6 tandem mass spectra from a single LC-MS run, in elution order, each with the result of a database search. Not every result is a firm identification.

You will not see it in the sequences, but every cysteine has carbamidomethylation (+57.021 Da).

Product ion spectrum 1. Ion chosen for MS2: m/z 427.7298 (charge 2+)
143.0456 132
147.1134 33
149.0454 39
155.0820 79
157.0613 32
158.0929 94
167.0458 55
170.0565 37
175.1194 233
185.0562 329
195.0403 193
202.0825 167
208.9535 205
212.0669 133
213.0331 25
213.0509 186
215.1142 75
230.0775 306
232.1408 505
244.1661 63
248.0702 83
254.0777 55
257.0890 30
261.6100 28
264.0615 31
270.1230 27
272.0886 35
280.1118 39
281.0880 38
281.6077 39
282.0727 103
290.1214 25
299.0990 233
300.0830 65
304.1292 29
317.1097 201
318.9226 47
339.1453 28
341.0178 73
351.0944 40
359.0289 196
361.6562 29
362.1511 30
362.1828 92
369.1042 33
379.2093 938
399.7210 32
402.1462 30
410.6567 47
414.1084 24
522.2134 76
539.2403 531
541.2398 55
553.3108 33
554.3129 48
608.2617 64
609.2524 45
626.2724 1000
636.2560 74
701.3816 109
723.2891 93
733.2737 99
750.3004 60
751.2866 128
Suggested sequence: GPFTAHPK
Chance of being right: 35%
Other possibilities: none of these (prob. 65%)
Fragment assignments: 147.1134 y(1); 155.0820 b(2); 244.1661 y(2); 553.3108 y(5)
Likely interfering peptide: DNSCFGR [z=2] - 175.1194 y(1); 230.0775 b(2); 232.1408 y(2); 317.1097 b(3); 379.2093 y(3); 539.2403 y(4); 626.2724 y(5)

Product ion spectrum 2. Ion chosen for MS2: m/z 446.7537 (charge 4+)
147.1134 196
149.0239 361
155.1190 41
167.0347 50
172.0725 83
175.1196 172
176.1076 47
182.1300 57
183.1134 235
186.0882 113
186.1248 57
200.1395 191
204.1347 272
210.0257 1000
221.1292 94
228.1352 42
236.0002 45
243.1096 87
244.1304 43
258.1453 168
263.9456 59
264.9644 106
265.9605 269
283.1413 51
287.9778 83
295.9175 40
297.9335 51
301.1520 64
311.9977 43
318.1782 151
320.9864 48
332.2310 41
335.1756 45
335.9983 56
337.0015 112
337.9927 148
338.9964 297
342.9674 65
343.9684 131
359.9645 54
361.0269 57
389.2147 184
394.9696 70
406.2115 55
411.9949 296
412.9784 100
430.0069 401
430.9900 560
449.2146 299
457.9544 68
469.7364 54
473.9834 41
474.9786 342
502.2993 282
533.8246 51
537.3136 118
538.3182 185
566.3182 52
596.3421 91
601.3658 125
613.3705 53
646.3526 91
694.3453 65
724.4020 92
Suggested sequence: unknown

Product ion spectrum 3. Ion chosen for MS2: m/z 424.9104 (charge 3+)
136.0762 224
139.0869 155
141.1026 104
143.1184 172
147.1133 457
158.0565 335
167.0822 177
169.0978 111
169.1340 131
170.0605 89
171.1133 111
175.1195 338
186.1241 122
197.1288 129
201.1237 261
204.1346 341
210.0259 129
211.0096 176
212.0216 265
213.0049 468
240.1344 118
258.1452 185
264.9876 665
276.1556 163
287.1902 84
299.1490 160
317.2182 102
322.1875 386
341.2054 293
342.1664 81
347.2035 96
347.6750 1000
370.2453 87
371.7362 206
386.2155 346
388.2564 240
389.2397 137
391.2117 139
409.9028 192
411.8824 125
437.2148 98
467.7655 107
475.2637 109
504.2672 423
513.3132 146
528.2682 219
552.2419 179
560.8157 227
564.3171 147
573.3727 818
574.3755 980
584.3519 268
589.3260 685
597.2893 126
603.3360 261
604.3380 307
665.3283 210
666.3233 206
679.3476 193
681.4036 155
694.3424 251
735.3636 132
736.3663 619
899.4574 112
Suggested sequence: GKALGKDVDLEK
Chance of being right: 90%
Fragment assignments: 147.1133 y(1); 169.0978 b(2)-NH3; 186.1241 b(2); 240.1344 b(3)-NH3; 258.1452 y(2)-H2O; 276.1556 y(2); 370.2453 b(4); 389.2397 y(3); 504.2672 y(4); 603.3360 y(5)

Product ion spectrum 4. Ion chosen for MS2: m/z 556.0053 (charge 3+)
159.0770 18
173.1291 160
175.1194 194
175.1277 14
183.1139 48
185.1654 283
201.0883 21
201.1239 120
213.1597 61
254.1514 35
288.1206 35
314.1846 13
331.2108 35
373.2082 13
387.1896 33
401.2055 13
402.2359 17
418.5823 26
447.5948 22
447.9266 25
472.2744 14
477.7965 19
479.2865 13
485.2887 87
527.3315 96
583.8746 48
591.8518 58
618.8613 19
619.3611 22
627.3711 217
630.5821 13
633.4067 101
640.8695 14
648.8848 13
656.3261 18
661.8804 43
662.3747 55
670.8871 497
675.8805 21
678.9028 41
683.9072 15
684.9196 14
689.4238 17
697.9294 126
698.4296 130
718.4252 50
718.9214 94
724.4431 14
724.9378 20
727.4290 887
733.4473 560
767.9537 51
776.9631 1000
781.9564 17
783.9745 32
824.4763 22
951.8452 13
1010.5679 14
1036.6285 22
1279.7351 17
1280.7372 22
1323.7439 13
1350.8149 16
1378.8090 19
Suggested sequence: ISAEVLKRVLPEGVR
Chance of being right: 99%
Fragment assignments: 159.0770 int(SA); 173.1291 a(2); 175.1194 y(1); 183.1139 b(2)-H2O; 185.1654 int(VL-CO); 201.0883 int(AE); 201.1239 b(2); 213.1597 int(VL); 254.1514 b(3)-H2O; 288.1206 int(SAE); 314.1846 y(3)-NH3; 331.2108 y(3); 373.2082 a(4); 387.1896 int(SAEV); 401.2055 b(4); 527.3315 y(9)²⁺; 583.8746 y(10)²⁺; 633.4067 y(11)²⁺; 697.9294 y(12)²⁺; 698.4296 y(12)²⁺ M+1; 724.4431 y(13)-H2O²⁺; 724.9378 y(13)-NH3²⁺; 733.4473 y(13)²⁺; 767.9537 y(14)-H2O²⁺; 776.9631 y(14)²⁺; 1036.6285 y(9)-NH3

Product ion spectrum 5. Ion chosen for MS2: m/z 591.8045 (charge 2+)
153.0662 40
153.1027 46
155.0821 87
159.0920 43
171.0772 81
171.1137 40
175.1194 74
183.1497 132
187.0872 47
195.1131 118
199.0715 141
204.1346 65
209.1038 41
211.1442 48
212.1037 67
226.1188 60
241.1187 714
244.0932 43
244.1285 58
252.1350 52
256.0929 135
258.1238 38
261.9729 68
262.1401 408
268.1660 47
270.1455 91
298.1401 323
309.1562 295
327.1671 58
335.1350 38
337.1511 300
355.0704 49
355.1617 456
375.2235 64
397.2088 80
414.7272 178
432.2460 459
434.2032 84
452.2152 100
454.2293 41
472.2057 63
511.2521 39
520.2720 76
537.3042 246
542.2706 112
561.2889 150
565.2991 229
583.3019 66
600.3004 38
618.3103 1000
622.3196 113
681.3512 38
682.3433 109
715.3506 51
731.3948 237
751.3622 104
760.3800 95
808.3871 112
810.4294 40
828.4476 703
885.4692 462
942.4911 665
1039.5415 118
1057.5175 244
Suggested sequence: no reliable match

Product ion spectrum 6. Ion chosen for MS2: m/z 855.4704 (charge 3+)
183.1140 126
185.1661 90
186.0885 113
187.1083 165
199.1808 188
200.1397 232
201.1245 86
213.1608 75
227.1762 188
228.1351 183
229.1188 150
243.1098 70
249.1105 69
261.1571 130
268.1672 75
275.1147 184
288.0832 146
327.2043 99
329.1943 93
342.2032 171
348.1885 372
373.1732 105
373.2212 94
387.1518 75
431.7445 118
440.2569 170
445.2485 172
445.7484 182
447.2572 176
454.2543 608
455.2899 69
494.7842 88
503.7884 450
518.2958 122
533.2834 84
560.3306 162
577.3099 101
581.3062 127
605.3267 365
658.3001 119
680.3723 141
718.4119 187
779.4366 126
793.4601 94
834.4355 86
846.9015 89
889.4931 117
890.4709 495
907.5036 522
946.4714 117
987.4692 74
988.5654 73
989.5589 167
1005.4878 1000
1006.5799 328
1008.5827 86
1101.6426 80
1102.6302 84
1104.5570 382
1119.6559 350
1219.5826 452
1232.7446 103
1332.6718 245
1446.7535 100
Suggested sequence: (pyro)-QVVEVGGQKVLLLDVNGDISAVSNK
Chance of being right: 90%
Fragment assignments: 183.1140 a(2); 243.1098 int(GGQ); 261.1571 y(2); 342.2032 int(LLD); 348.1885 y(3); 373.1732 int(GDIS); 445.7484 b(9)-H2O²⁺; 447.2572 y(4); 455.2899 int(LLLD); 518.2958 y(5); 605.3267 y(6); 718.4119 y(7); 779.4366 y(15)²⁺; 890.4709 y(9); 987.4692 y(10)-NH3; 1102.6302 b(11)-H2O

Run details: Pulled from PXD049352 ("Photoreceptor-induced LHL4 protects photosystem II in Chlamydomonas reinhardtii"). The sample analysed here came from Chlamydomonas reinhardtii. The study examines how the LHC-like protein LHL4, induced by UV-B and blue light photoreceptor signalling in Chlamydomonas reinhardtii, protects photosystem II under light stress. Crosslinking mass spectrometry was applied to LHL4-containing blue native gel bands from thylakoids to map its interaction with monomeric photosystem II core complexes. Digested with trypsin. The measurements were made on Orbitrap Exploris 480.